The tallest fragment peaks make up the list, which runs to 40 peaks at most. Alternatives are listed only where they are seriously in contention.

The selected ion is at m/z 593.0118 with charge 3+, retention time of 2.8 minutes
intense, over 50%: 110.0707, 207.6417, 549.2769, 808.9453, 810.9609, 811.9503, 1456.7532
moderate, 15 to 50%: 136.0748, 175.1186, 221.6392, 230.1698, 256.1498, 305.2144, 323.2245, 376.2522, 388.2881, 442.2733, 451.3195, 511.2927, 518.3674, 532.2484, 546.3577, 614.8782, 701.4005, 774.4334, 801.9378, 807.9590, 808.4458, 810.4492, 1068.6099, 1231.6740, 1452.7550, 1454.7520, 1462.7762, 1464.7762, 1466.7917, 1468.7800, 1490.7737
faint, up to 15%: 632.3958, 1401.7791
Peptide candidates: {"(tmtpro)-AGIYSK(tmtpro)PGGYR": "99%"}
Theoretical neutral mass: 1776.0179 Da; Error: -2.5 ppm; Explained intensity: 23%; Cleavages seen: 5 of 10; Source protein: Guanylate-binding protein 1 (GBP1, P32455); Protein's organism: Homo sapiens; Precursor neutral mass: 1776.014 Da
Annotated peaks:
- 549.28: y5
- 305.21: tag ion
- 175.12: y1
- 614.88: b6++
- 1231.67: y8
- 532.25: y5-NH3
- 136.07: immonium Y
- 376.25: b1
- 1068.61: y7
- 546.36: b3
- 1401.78: y10

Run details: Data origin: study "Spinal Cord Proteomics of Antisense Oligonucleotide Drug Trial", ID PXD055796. Biological source: Homo sapiens. Recorded for this sample: run type: fraction series; material: spinal cord tissue; extract: high-pH reversed-phase peptide fraction; fraction: 24. Proteins were subjected to digestion with trypsin. Acquisition: HCD on Orbitrap Astral.